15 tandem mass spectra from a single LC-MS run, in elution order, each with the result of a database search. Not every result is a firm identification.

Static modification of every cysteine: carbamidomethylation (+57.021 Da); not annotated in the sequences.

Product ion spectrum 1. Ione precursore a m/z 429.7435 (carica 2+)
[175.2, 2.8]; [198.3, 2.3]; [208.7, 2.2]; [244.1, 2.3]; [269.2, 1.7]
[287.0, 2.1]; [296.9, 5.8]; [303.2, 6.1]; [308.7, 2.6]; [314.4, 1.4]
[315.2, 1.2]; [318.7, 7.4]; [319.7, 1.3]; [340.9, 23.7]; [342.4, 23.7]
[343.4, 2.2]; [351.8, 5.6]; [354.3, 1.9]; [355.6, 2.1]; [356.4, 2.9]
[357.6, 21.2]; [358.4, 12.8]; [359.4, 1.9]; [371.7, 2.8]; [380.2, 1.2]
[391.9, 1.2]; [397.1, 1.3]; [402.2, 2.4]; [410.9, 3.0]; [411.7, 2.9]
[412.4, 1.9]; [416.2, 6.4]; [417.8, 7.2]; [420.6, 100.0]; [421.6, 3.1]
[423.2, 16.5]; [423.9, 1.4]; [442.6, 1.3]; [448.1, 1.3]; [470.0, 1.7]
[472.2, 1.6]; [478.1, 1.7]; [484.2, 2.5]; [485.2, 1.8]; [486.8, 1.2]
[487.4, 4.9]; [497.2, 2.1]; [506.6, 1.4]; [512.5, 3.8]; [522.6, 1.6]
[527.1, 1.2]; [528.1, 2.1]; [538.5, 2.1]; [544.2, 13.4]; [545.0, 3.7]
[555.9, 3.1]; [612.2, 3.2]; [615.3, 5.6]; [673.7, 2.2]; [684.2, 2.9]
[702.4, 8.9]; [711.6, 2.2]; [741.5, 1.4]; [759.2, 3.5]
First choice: VGSAGAIQR
Confidence: almost certain
Calculated monoisotopic mass: 857.4719 Da | Mass error: +0.6 ppm | Bond coverage: 7 of 8 | Organism: Trichococcus patagoniensis
Assignments:
175.2	y1
303.2	y2
416.2	y3
420.6	precursor-H2O²⁺
544.2	y5
615.3	y6
702.4	y7
759.2	y8

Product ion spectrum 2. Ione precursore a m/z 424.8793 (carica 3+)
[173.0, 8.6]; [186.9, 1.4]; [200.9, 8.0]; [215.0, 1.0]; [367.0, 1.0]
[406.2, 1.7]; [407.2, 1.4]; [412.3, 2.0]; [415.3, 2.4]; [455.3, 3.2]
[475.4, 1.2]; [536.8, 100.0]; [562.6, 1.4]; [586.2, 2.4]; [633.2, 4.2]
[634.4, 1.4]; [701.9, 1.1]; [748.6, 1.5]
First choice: no peptide assigned

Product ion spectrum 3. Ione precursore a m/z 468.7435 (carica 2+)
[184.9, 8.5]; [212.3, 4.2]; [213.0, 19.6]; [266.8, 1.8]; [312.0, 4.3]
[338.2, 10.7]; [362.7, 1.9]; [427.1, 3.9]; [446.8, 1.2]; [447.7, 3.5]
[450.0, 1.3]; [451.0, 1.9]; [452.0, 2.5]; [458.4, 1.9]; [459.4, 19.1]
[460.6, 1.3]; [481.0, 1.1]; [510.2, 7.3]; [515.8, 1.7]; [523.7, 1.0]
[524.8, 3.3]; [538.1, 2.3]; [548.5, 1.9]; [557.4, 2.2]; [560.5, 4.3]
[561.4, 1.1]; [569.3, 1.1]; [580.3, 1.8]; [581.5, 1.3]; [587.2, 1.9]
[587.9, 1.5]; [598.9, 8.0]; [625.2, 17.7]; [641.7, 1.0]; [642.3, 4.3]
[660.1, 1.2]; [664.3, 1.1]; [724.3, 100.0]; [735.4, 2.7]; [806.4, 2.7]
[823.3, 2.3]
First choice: IVVDGDYR
Confidence: almost certain
Calculated monoisotopic mass: 935.4712 Da | Mass error: +1.3 ppm | Bond coverage: 5 of 7 | Organism: Trichococcus patagoniensis
Assignments:
184.9	a2
213.0	b2
312.0	b3
338.2	y2
427.1	b4
459.4	precursor-H2O²⁺
510.2	y4
625.2	y5
724.3	y6
806.4	y7-NH3
823.3	y7

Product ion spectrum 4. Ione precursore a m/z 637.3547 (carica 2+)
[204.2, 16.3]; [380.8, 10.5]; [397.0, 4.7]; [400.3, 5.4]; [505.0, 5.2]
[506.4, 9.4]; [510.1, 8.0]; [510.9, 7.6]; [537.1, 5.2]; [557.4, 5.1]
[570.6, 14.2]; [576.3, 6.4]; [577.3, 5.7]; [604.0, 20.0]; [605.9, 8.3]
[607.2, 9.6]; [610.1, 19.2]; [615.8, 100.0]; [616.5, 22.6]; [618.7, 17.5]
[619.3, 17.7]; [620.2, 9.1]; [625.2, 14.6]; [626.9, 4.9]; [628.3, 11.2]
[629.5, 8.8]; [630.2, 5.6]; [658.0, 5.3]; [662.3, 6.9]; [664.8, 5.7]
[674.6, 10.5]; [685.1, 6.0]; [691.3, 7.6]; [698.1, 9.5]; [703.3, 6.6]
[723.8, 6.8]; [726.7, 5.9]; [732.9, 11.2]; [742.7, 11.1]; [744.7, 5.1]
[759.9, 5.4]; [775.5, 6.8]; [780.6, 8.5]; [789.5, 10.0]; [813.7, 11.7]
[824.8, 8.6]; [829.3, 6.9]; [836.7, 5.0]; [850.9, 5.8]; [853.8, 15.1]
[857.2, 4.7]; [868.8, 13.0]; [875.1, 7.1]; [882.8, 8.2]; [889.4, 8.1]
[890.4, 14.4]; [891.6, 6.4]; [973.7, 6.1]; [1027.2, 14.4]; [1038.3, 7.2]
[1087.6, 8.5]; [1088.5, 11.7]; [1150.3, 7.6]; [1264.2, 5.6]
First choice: TAIITANQTLLD
Confidence: highly likely
Calculated monoisotopic mass: 1272.6925 Da | Mass error: +1.8 ppm | Bond coverage: 1 of 11 | Organism: Trichococcus patagoniensis
Assignments:
628.3	precursor-H2O²⁺
703.3	y6

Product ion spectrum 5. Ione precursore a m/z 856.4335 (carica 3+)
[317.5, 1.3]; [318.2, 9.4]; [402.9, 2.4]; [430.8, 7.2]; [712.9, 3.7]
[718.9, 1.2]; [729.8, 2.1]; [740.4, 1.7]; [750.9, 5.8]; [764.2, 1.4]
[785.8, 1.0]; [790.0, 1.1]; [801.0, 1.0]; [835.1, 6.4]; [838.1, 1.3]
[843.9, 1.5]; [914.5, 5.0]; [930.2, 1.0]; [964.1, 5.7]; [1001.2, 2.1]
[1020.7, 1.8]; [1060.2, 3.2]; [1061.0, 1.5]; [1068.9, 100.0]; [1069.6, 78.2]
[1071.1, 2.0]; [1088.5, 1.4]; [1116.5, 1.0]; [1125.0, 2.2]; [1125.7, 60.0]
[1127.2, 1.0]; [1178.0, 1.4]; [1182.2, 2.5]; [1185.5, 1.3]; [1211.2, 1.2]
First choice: M(ox)GIIPIVNENDAVSVEELDHQTK
Confidence: highly likely
Calculated monoisotopic mass: 2566.2585 Da | Mass error: +7.9 ppm | Bond coverage: 4 of 22 | Organism: Trichococcus patagoniensis
Assignments:
318.2	b3
712.9	y19³⁺
750.9	y20³⁺
964.1	y17²⁺
1068.9	y19²⁺
1125.7	y20²⁺
1182.2	y21²⁺

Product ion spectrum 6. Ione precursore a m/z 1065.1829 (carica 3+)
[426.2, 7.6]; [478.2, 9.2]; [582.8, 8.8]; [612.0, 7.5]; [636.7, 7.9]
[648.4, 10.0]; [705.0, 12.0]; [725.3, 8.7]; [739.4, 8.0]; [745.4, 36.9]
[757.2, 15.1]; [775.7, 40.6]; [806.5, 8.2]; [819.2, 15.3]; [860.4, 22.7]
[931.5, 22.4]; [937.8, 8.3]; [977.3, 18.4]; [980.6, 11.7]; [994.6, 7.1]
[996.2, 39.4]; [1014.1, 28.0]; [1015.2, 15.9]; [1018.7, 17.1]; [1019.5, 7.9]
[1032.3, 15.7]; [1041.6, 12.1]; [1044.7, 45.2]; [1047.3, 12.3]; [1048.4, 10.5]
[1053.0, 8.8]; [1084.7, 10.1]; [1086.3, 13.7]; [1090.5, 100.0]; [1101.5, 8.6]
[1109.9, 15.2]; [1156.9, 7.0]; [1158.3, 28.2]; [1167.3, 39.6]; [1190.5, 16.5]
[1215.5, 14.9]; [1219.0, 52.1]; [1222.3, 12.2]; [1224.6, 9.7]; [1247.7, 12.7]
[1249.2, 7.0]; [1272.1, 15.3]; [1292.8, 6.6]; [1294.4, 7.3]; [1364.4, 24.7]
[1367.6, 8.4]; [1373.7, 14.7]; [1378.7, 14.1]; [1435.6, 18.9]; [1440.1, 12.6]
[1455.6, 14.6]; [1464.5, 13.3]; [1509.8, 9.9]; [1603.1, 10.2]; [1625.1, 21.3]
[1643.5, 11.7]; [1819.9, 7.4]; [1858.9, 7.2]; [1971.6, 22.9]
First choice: GASVEAEIGTVGGTEDGITGGIQYADPAECLR
Confidence: highly likely
Calculated monoisotopic mass: 3192.4881 Da | Mass error: +12.1 ppm | Bond coverage: 13 of 31 | Organism: Trichococcus patagoniensis
Assignments:
426.2	b5-H2O
612.0	y10²⁺
648.4	y5
725.3	y13²⁺
739.4	b8-H2O
745.4	y6
757.2	b8
775.7	y14²⁺
860.4	y7
931.5	y8
1041.6	b23-H2O²⁺
1053.0	y20-H2O²⁺
1090.5	y21²⁺
1167.3	b25²⁺
1190.5	y23²⁺
1219.0	y24²⁺
1222.3	y10
1373.7	b29²⁺
1440.1	y28²⁺
1455.6	b16-H2O
1643.5	b18
1858.9	b21

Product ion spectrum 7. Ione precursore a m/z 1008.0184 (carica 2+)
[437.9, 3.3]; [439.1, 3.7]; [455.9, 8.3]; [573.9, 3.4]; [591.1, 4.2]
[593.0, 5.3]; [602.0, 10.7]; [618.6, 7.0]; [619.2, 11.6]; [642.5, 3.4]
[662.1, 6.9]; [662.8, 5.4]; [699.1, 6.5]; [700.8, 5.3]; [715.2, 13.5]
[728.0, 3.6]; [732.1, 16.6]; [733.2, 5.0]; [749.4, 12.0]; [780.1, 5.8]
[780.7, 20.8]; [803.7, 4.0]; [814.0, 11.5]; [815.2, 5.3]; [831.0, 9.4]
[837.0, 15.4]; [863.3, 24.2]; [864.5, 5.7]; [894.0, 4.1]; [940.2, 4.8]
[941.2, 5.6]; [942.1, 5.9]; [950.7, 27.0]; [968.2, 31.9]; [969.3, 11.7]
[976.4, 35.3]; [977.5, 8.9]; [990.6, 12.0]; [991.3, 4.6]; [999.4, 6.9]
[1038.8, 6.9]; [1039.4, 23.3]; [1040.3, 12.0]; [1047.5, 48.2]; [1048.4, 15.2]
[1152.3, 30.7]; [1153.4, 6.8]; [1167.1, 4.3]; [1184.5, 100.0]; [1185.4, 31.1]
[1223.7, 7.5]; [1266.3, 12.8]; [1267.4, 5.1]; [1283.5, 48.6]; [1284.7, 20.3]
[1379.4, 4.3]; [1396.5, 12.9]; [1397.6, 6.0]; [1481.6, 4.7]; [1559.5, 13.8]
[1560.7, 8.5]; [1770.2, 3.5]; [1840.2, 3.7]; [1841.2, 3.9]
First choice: DNIIYIVHAINSGACQAR
Confidence: almost certain
Calculated monoisotopic mass: 2014.0054 Da | Mass error: +8.3 ppm | Bond coverage: 12 of 17 | Organism: Trichococcus patagoniensis
Assignments:
437.9	b4-H2O
439.1	b4-NH3
455.9	b4
591.1	a5
602.0	b5-NH3
619.2	b5
662.1	y6
715.2	b6-NH3
732.1	b6 or y7-NH3
749.4	y7
780.7	y14²⁺
837.0	y15²⁺
863.3	y8
864.5	y8 M+1
940.2	a8
950.7	y17²⁺
968.2	b8
969.3	b8 M+1
976.4	y9
977.5	y9 M+1
1039.4	b9
1040.3	b9 M+1
1047.5	y10
1048.4	y10 M+1
1152.3	b10
1153.4	b10 M+1
1184.5	y11
1185.4	y11 M+1
1266.3	b11 or y12-NH3
1283.5	y12
1379.4	y13-NH3
1396.5	y13
1397.6	y13 M+1
1481.6	b14
1559.5	y14
1560.7	y14 M+1

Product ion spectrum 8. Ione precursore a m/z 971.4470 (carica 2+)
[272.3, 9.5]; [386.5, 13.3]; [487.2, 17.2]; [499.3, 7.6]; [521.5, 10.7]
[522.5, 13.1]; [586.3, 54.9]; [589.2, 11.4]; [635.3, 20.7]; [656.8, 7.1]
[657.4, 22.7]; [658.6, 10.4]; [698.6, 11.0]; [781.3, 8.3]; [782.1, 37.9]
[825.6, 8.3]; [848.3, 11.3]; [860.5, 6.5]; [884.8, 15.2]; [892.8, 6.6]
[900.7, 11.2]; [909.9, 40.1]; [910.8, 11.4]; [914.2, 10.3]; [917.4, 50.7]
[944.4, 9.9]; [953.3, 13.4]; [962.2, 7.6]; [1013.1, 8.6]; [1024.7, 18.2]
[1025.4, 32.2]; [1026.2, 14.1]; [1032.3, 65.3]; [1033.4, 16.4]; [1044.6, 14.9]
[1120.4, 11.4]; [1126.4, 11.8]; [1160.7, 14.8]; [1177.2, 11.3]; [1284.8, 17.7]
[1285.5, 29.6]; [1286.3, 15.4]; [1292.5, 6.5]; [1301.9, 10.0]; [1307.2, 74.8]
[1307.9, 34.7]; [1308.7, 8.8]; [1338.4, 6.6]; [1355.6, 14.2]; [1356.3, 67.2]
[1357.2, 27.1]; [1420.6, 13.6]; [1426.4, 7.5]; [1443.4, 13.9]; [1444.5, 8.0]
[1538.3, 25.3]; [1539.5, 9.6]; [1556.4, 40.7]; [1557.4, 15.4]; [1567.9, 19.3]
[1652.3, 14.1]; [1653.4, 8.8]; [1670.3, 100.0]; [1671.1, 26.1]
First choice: DMQM(ox)IFQDPYASLNPR
Confidence: highly likely
Next best: DM(ox)QMIFQDPYASLNPR - less likely
The doubt is over which residue is modified.
Calculated monoisotopic mass: 1940.8761 Da | Mass error: +1.7 ppm | Bond coverage: 12 of 15 | Organism: Trichococcus patagoniensis
Assignments (top candidate):
499.3	y4
586.3	y5
635.3	b5
657.4	y6
658.6	y6 M+1
782.1	b6
848.3	y14²⁺
914.2	y15²⁺
917.4	y8
962.2	precursor-H2O²⁺
1025.4	b8
1026.2	b8 M+1
1032.3	y9
1033.4	y9 M+1
1160.7	y10
1285.5	b10
1286.3	b10 M+1
1307.2	y11
1338.4	b11-H2O
1356.3	b11
1357.2	b11 M+1
1420.6	y12
1426.4	b12-NH3
1443.4	b12
1444.5	b12 M+1
1556.4	b13
1557.4	b13 M+1
1567.9	y13

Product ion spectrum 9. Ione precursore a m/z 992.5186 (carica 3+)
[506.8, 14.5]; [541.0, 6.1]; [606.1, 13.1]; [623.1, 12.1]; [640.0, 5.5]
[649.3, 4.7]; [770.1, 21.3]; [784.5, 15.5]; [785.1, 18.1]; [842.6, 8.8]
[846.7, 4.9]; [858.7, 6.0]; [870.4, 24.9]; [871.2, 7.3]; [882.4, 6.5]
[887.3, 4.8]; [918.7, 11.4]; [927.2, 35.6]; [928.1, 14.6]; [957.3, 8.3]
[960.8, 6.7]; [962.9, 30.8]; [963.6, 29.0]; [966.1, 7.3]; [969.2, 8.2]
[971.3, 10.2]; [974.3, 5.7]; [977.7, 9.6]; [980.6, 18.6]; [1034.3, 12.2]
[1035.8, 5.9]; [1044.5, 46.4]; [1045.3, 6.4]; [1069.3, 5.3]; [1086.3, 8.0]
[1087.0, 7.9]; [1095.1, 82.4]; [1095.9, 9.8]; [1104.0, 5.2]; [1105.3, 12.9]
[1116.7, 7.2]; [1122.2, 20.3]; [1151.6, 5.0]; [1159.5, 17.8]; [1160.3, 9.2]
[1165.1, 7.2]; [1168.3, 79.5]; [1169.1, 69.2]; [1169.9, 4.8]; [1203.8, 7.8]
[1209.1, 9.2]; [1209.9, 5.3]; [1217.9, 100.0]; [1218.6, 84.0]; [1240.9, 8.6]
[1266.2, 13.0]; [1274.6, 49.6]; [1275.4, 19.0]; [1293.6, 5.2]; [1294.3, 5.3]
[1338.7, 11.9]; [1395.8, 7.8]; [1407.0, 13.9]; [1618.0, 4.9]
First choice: ANNQIVFTYANGNPNGSIEDIAGIINKK
Confidence: highly likely
Calculated monoisotopic mass: 2974.5148 Da | Mass error: +6.4 ppm | Bond coverage: 13 of 27 | Organism: Trichococcus patagoniensis
Assignments:
785.1	y15²⁺
870.4	b8-H2O or y17²⁺
918.7	y18-H2O²⁺
927.2	y18²⁺
962.9	y19²⁺
969.2	y27³⁺
1044.5	y20²⁺
1086.3	y21-H2O²⁺
1095.1	y21²⁺
1168.3	y22²⁺
1209.1	y23-H2O²⁺
1217.9	y23²⁺
1274.6	y24²⁺
1293.6	b12
1294.3	b25²⁺
1338.7	y25²⁺
1395.8	y26²⁺

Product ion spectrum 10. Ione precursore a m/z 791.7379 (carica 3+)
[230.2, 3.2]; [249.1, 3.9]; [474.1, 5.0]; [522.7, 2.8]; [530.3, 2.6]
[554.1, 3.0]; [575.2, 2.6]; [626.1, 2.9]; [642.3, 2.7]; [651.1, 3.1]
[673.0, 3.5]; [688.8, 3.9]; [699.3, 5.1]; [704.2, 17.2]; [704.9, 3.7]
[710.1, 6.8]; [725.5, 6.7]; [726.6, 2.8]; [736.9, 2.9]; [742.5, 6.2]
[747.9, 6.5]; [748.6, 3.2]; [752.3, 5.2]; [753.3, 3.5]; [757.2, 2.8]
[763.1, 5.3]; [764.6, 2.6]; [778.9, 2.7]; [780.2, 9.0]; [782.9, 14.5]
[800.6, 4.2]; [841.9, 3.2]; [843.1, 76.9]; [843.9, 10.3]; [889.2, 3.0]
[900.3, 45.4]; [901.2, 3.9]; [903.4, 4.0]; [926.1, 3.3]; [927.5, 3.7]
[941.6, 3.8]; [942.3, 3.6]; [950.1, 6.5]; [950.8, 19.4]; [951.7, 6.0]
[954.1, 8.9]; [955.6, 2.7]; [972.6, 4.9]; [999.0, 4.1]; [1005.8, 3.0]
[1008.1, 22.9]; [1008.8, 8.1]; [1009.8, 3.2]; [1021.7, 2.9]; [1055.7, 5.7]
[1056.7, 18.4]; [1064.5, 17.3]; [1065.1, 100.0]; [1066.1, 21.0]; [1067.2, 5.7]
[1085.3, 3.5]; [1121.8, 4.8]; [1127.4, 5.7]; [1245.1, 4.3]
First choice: MINDTNPDFVWIGLGAPKQEK
Confidence: highly likely
Calculated monoisotopic mass: 2372.1835 Da | Mass error: +3.5 ppm | Bond coverage: 8 of 20 | Organism: Trichococcus patagoniensis
Assignments:
474.1	b4
575.2	b5
752.3	b13²⁺
843.1	y15²⁺
900.3	y16²⁺
927.5	y9
950.8	y17²⁺
1008.1	y18²⁺
1065.1	y19²⁺
1121.8	y20²⁺

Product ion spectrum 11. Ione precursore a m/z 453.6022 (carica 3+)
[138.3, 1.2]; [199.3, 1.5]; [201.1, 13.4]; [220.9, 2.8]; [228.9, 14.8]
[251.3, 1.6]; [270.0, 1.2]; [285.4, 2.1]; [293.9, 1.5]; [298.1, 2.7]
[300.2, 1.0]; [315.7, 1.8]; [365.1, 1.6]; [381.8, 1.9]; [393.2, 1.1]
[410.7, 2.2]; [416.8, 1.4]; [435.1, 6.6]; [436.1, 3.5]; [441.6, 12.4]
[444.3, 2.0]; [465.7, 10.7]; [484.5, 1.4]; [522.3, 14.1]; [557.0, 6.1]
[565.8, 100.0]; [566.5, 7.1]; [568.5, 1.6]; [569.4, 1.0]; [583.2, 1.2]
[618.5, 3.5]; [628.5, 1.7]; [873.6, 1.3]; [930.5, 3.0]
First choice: DLSIGDLASLVKK
Confidence: highly likely
Calculated monoisotopic mass: 1357.7817 Da | Mass error: +2.3 ppm | Bond coverage: 3 of 12 | Organism: Trichococcus patagoniensis
Assignments:
201.1	a2
228.9	b2
298.1	b3-H2O
465.7	y9²⁺
522.3	y10²⁺
565.8	y11²⁺
930.5	y9

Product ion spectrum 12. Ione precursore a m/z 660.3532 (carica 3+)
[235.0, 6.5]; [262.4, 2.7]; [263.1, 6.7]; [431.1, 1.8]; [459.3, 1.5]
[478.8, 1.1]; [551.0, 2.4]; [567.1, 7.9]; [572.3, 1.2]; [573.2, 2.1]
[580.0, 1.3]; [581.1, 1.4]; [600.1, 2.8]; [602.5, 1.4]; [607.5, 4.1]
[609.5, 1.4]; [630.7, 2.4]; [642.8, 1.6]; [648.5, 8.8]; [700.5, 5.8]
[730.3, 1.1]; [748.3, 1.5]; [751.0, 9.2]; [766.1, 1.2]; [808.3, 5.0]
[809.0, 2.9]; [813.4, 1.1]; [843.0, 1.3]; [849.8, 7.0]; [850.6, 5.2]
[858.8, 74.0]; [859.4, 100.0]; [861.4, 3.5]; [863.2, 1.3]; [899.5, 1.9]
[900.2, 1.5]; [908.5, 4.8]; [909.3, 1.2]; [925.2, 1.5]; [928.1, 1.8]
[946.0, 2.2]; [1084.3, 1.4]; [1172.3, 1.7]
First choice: YVTDTSVILNDVLDAGKR
Confidence: highly likely
Calculated monoisotopic mass: 1978.0371 Da | Mass error: +0.3 ppm | Bond coverage: 7 of 17 | Organism: Trichococcus patagoniensis
Assignments:
235.0	a2
263.1	b2
551.0	y10²⁺
573.2	y16³⁺
607.5	y11²⁺
700.5	y13²⁺
751.0	y14²⁺
808.3	y15²⁺
859.4	y16²⁺
861.4	b8-H2O
908.5	y17²⁺

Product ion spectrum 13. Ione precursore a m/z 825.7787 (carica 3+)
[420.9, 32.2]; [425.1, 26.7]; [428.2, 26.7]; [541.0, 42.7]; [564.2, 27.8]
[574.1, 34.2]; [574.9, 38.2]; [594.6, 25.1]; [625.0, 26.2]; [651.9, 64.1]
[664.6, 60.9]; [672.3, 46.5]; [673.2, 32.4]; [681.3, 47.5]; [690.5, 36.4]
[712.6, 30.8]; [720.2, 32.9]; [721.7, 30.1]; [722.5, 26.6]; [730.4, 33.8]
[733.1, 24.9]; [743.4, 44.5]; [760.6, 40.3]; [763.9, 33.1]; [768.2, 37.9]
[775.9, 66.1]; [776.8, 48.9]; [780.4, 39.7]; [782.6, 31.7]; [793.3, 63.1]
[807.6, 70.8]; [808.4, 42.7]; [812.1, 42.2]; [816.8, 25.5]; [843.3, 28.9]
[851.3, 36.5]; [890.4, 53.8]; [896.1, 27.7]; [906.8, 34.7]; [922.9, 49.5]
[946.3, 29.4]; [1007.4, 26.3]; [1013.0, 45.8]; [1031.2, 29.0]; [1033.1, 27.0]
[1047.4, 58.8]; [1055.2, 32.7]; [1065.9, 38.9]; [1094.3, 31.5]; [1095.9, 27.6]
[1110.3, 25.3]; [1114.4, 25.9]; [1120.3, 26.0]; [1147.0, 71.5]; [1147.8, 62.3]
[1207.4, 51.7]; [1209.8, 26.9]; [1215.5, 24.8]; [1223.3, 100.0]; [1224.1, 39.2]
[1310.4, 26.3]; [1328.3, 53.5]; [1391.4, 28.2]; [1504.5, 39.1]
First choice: LLLAAYGAELVLTPGAEGM(ox)NGSIAK
Confidence: highly likely
Calculated monoisotopic mass: 2474.3091 Da | Mass error: +2.1 ppm | Bond coverage: 5 of 24 | Organism: Trichococcus patagoniensis
Assignments:
574.1	y12²⁺
625.0	y13²⁺
681.3	y14²⁺
733.1	b15-H2O²⁺
793.3	y8
1033.1	y21²⁺

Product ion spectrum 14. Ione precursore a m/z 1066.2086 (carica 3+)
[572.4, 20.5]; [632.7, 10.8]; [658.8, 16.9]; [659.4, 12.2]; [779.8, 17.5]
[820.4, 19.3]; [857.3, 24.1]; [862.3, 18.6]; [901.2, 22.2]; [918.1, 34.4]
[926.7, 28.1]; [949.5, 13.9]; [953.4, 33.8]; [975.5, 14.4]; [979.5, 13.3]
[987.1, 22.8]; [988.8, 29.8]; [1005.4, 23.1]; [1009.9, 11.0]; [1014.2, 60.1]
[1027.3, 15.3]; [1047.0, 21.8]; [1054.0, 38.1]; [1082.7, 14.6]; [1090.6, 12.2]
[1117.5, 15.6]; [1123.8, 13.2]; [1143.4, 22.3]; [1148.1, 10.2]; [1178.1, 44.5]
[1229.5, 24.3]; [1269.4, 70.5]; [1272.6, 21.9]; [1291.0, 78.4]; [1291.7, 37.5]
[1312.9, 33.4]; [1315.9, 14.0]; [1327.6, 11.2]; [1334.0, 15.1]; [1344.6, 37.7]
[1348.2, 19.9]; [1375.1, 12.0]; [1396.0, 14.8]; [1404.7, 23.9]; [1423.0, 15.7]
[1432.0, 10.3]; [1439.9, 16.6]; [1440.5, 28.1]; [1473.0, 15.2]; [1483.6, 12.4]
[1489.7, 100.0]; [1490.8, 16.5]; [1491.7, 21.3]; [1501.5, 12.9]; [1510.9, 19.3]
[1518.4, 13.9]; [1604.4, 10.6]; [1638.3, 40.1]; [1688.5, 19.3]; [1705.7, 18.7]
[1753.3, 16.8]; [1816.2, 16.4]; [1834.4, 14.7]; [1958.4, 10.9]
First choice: QFVTQNDTLMIAEFDVNSELNQSAIAVAK
Confidence: highly likely
Calculated monoisotopic mass: 3195.5758 Da | Mass error: +8.8 ppm | Bond coverage: 15 of 28 | Organism: Trichococcus patagoniensis
Assignments:
572.4	y11²⁺ or y6
779.8	y15²⁺
901.2	y9
918.1	y17²⁺
926.7	b16²⁺
953.4	y18²⁺
1009.9	y19²⁺
1014.2	y10
1027.3	b18²⁺
1047.0	b9
1082.7	b19-H2O²⁺
1143.4	y11
1148.1	b20²⁺
1178.1	b10
1269.4	b22²⁺
1312.9	b23²⁺
1344.6	y13
1348.2	b24²⁺
1396.0	b25-H2O²⁺
1440.5	b26²⁺
1489.7	b27²⁺
1638.3	b14
1705.7	y16

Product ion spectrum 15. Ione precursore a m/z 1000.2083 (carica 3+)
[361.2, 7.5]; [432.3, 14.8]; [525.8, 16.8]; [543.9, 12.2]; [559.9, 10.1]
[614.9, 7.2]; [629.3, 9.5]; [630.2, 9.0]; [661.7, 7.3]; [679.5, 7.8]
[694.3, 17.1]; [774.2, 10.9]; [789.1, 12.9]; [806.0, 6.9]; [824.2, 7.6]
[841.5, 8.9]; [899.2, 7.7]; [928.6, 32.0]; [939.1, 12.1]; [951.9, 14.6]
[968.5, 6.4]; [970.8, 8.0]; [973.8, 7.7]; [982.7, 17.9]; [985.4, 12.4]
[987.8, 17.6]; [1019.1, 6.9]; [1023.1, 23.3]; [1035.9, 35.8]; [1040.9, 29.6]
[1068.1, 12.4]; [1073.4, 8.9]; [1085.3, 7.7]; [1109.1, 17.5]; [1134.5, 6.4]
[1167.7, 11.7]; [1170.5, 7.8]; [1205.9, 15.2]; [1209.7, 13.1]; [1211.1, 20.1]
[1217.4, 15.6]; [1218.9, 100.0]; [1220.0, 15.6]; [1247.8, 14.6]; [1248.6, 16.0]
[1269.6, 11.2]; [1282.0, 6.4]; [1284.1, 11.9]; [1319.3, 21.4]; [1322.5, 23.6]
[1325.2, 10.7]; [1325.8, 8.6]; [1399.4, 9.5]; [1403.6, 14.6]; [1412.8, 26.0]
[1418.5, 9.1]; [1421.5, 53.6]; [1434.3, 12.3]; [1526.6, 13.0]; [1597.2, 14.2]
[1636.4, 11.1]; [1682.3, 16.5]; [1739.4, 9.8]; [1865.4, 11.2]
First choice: FTVLTPVGLLPIAVSGADIDALM(ox)QGAADAR
Confidence: highly likely
Calculated monoisotopic mass: 2997.5845 Da | Mass error: +6.2 ppm | Bond coverage: 10 of 29 | Organism: Trichococcus patagoniensis
Assignments:
361.2	y3
432.3	y4
928.6	b9
1035.9	y21²⁺
1134.5	y11
1170.5	y24²⁺
1218.9	y25²⁺
1247.8	y12
1248.6	b25²⁺
1269.6	y26²⁺
1284.1	b26²⁺
1412.8	b29²⁺

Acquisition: The sample comes from Trichococcus patagoniensis. Sample details: strain: DSM 18806T; material: cells; treatment: growth at 30 °C; extract: French press lysate, in-gel tryptic digest; fraction: gel slice c. Digestion: trypsin. Fragmentation by CID; spectra measured on LTQ Orbitrap. The fragment scans are low resolution (about ±0.5 m/z).